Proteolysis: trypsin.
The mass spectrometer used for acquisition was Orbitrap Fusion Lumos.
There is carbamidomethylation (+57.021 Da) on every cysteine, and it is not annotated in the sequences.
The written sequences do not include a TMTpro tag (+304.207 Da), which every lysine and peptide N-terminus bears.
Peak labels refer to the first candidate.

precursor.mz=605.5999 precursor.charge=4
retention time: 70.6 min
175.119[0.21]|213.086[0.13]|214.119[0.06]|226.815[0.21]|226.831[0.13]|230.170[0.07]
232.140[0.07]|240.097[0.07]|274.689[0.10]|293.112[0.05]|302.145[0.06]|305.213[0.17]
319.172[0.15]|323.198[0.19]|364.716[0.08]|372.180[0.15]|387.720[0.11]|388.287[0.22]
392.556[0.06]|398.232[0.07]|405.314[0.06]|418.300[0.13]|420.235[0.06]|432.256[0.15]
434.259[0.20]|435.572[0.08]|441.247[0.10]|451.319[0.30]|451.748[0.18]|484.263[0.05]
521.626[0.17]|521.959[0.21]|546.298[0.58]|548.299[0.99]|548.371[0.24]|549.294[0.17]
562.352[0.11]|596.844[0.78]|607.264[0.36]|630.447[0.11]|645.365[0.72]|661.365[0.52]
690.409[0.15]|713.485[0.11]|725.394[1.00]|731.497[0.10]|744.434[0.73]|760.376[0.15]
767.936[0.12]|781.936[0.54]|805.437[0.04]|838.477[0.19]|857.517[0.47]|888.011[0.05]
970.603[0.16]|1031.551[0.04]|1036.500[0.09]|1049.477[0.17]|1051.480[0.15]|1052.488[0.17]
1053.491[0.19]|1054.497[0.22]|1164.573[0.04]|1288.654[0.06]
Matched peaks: 725.394 b7++, 548.299 b2, 596.844 b5++, 744.434 y7, 546.298 y5, 781.936 b8++, 661.365 b6++, 857.517 y8, 175.119 y1, 434.259 b1, 838.477 b9++, 305.213 tag ion, 970.603 y9, 760.376 b4, 432.256 y4, 690.409 int KEQ, 319.172 y3, 213.086 int PD, 562.352 int KE, 232.140 y2, 302.145 y3-NH3, 214.119 int VN, 888.011 b10++, 805.437 int DKEQ
Best hit: ENPDKEQLLVVNLSGR [0.99]
Formula: C93[13C]14H181N25[15N]4O33; Monoisotopic mass: 2418.3728 Da; Precursor neutral mass: 2418.370 Da; Residues whose order the peaks leave open: P3-D4